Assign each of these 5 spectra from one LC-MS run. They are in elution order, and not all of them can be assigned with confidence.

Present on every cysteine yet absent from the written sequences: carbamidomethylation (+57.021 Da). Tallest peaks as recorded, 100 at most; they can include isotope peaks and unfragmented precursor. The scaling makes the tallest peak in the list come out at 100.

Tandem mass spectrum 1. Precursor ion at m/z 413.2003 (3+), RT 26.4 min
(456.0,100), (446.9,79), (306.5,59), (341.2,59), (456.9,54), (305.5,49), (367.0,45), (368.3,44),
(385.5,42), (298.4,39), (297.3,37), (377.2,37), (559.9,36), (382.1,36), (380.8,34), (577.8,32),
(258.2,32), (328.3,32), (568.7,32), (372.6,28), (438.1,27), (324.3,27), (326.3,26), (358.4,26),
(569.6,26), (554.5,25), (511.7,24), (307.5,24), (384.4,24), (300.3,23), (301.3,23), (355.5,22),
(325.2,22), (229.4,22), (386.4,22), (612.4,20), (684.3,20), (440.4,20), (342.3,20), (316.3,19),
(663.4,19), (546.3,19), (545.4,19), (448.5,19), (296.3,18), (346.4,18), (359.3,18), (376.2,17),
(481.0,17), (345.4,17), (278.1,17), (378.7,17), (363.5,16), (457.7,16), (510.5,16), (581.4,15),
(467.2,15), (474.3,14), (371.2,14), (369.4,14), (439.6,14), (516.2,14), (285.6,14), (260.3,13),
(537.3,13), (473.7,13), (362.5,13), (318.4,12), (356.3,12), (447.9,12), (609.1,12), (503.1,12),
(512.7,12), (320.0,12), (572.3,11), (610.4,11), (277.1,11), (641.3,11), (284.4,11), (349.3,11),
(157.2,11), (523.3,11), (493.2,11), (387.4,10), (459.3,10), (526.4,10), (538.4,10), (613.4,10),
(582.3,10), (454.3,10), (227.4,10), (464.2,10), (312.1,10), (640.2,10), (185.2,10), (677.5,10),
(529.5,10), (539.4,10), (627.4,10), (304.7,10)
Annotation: -
Top candidate: unidentified

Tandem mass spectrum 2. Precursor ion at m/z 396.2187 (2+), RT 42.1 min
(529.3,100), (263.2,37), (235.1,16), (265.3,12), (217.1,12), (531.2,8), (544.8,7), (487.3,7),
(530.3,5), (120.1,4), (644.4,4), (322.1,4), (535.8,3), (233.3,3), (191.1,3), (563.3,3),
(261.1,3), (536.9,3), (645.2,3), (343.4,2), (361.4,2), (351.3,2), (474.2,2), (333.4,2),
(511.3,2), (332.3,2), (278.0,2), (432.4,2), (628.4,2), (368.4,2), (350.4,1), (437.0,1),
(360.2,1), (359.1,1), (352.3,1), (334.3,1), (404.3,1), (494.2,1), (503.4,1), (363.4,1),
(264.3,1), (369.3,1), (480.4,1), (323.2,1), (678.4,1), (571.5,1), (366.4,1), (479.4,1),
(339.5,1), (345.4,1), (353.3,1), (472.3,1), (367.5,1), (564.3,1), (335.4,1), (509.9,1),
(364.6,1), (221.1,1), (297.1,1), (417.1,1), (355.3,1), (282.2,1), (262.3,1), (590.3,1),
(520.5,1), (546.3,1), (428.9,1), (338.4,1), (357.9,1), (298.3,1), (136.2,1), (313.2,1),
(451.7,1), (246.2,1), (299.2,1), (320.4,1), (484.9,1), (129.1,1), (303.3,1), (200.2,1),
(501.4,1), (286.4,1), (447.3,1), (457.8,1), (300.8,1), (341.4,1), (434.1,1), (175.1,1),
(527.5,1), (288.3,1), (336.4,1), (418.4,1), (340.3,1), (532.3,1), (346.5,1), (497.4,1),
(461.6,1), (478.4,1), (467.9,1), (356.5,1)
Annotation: y4^2 at 217.1, y5 +P at 529.3, y5^2 at 265.3, y6 +D at 644.4, b2 +FD at 263.2, y5-H2O at 511.3, a2 at 235.1, y5 13C at 530.3
Top candidate: FDPSVVK - 0.80; or none of these - 0.20

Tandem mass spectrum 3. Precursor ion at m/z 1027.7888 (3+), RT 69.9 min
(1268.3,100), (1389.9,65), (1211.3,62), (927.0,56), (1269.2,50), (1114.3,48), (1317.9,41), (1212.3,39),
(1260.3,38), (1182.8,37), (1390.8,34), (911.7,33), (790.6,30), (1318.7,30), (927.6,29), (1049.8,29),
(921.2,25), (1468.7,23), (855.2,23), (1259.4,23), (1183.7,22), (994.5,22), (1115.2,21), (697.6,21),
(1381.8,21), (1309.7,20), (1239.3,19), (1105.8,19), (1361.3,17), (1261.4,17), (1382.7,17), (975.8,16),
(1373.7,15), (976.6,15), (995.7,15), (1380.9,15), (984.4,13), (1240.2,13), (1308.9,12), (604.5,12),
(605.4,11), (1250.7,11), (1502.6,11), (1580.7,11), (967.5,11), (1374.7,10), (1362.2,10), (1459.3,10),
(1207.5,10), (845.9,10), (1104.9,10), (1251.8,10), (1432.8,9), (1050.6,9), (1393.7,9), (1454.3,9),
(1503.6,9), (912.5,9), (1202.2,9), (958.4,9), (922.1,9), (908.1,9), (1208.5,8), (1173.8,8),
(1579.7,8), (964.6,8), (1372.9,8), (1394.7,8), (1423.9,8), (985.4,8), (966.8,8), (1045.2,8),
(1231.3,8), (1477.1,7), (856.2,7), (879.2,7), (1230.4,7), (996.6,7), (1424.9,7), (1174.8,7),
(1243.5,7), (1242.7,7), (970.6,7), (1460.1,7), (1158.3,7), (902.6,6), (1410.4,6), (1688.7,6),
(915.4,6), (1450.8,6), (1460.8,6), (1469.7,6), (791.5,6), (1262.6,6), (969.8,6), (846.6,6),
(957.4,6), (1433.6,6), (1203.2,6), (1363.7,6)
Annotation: -
Top candidate: unidentified

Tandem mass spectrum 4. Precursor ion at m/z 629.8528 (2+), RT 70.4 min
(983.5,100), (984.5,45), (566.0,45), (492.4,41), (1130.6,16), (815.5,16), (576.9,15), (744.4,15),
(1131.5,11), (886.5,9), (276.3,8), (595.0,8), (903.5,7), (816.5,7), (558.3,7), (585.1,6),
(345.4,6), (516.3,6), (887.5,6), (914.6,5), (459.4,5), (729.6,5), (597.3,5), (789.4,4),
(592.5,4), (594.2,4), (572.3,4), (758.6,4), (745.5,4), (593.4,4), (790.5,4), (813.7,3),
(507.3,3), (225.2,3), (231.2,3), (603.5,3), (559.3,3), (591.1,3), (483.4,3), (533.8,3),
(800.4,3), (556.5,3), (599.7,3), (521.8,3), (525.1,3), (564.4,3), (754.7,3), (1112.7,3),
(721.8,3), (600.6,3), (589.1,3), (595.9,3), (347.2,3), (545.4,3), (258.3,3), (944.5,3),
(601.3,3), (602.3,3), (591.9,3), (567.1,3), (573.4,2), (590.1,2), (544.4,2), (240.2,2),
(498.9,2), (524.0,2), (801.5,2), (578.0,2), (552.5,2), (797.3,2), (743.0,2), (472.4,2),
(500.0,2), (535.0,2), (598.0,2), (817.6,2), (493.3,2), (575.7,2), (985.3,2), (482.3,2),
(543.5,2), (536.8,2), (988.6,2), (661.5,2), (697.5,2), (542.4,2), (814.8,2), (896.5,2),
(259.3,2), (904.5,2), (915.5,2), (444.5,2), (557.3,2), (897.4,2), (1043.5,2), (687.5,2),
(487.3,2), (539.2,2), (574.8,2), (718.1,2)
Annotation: y4 at 459.4, y5 +V at 558.3, y6 +W at 744.4, y7 +A at 815.5, y8 +A at 886.5, y9 +P at 983.5, y9^2 at 492.4, y10 +F at 1130.6, y10^2 at 566.0, b2 +KF at 276.3, b7 at 800.4, b8 +N at 914.6, y2-NH3 at 231.2, y5 13C at 559.3, y6 13C at 745.5, y7 13C at 816.5, y8 13C at 887.5, b8 13C at 915.5, y9 13C at 984.5, y10 13C at 1131.5
Top candidate: KFPAAWVNPTK - 0.98
Error: +3.2 ppm | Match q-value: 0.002 | Protein match: Probable 6-phosphogluconolactonase (Pgls, Q9VZ64)

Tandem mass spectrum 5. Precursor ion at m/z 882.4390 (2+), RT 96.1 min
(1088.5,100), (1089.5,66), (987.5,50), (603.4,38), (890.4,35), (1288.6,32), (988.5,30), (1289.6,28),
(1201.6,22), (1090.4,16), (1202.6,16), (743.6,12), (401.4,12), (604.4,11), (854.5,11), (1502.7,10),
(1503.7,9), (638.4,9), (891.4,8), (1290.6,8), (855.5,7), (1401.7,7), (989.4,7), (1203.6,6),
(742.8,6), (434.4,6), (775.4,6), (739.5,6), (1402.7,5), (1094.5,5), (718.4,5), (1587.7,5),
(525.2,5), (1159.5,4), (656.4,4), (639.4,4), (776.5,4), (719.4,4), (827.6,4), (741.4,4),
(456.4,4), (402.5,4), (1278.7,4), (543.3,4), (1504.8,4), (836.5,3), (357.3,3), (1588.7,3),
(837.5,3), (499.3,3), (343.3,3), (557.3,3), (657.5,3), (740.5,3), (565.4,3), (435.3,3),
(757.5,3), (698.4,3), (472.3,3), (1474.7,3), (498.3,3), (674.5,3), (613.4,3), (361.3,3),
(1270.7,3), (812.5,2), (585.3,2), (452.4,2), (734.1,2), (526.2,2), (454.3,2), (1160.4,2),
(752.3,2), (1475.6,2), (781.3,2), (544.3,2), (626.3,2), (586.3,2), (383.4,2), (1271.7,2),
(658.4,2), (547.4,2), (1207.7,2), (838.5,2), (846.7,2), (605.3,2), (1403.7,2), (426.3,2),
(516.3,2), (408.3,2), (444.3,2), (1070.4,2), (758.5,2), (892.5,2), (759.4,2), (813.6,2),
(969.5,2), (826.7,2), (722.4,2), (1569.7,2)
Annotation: -
Top candidate: unknown

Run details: The material is from Drosophila melanogaster. Recorded for this sample: material: whole larvae; genotype: act-Gal4, Gal80ts > UAS-Ihog-RFP; treatment: RFP-Trap pull-down of Ihog-RFP; time: 18 h transgene expression; extract: RFP-Trap immunoprecipitate. Proteins were proteolysed with trypsin. Peptides were fragmented with CID and the spectra were recorded on LTQ Orbitrap Velos. MS2 resolution: low (0.5 m/z tolerance).